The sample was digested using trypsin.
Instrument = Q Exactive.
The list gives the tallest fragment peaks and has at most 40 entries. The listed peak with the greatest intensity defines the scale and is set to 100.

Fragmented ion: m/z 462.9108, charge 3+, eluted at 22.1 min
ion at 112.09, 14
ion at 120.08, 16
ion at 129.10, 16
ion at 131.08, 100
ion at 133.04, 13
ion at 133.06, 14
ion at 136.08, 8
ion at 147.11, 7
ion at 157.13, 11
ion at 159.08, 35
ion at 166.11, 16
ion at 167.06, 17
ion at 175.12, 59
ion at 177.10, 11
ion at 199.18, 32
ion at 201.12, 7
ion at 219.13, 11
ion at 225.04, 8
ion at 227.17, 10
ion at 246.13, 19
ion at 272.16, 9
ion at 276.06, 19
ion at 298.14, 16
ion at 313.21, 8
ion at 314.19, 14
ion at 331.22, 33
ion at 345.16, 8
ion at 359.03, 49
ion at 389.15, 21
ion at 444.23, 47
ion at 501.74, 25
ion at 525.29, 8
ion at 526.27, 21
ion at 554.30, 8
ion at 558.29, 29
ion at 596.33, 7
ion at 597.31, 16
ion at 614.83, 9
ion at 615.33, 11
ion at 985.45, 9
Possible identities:
1) SALIDC(cam)LAPDRR (confident)
Chemical formula: C57H99N19O19S | Precursor error: +1.5 ppm | Share of listed intensity explained: 73% | Bonds covered: 6 of 11 | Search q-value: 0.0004 | Precursor neutral mass: 1385.711 Da
Peak annotations:
imm. R-NH3 112.09
a2 131.08
imm. C(cam) 133.04
b2 159.08
y2 2+ 166.11
y1 175.12
internal LI-CO 199.18
internal LI 227.17
b3 272.16
internal DC(cam) 276.06
y2-H2O 313.21
y2-NH3 314.19
y2 331.22
internal C(cam)LA 345.16
internal IDC(cam) 389.15
y7 2+ 444.23
y8 2+ 501.74
y4-H2O 525.29
y4-NH3 526.27
y9 2+ 558.29
y5-H2O 596.33
y5-NH3 597.31
y10 2+ 614.83
y10 2+ 13C 615.33
y8-NH3 985.45